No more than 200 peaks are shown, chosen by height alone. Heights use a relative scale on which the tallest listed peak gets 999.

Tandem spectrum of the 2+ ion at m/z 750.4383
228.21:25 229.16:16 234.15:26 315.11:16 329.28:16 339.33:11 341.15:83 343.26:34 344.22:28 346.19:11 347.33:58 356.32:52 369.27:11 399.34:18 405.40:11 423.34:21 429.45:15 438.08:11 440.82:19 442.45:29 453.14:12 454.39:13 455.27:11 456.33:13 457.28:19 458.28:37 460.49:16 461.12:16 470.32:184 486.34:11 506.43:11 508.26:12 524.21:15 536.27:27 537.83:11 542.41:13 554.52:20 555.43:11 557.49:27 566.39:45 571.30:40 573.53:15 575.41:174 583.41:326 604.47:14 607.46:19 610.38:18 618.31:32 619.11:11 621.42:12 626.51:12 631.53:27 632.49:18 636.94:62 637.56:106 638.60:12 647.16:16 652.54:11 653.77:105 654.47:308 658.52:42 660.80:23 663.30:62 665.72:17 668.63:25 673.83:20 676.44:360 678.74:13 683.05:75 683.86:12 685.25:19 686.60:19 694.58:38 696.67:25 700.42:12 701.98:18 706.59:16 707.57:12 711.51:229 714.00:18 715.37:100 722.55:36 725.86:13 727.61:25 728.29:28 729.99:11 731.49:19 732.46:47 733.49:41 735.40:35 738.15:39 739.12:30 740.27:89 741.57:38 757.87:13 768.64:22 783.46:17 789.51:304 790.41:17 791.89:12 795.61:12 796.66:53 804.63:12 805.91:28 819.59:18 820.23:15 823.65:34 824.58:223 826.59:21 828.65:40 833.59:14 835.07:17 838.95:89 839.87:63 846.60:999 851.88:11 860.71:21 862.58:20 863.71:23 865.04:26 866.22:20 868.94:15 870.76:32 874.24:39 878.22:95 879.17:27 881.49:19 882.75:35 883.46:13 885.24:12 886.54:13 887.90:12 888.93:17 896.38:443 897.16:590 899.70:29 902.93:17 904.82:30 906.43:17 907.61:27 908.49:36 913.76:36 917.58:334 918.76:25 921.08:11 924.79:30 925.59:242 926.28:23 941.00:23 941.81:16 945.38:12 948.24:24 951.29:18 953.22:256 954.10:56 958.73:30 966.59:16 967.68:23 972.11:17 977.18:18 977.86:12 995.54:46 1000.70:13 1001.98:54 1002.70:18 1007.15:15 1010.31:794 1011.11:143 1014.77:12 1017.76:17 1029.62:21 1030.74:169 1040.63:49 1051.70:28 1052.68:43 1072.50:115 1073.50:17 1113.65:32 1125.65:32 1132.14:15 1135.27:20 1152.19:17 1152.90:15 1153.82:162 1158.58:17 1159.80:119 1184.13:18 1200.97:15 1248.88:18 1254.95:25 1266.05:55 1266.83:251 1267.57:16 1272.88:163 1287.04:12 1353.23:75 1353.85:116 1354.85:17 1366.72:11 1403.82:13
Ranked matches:
#1 [Carbamidomethyl]-AVLELAGITDILSK - 75%
Measured neutral mass: 1498.862 Da
Identified fragments:
b2	228.21
y2	234.15
b3	341.15
y3	347.33
b4	470.32
y5-H2O	557.49
y5	575.41
b5	583.41
y12^2	636.94
b6	654.47
y6-H2O	658.52
y6	676.44
b7	711.51
y7	789.51
y7 iso1	790.41
b8	824.58
y8-H2O	828.65
y8	846.60
y9-H2O	899.70
b9-H2O	907.61
y9	917.58
y9 iso1	918.76
b9	925.59
y10	1030.74
b10	1040.63
b11	1153.82
y11	1159.80
b12	1266.83
y12	1272.88
b13	1353.85

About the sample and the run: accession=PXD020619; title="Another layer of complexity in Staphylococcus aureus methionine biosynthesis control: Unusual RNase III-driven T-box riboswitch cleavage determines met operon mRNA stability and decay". The sample was obtained from Staphylococcus aureus subsp. aureus str. Newman. Sample conditions: strain: Newman; material: cells; medium: chemically defined medium without methionine; treatment: methionine addition after methionine deprivation; dose: 10 mM methionine; time: 60 min after methionine addition; method: Orbitrap Elite, label-free. The protease used was trypsin. Peptides were fragmented with CID. Low-resolution MS/MS; allow 0.5 m/z on fragment masses.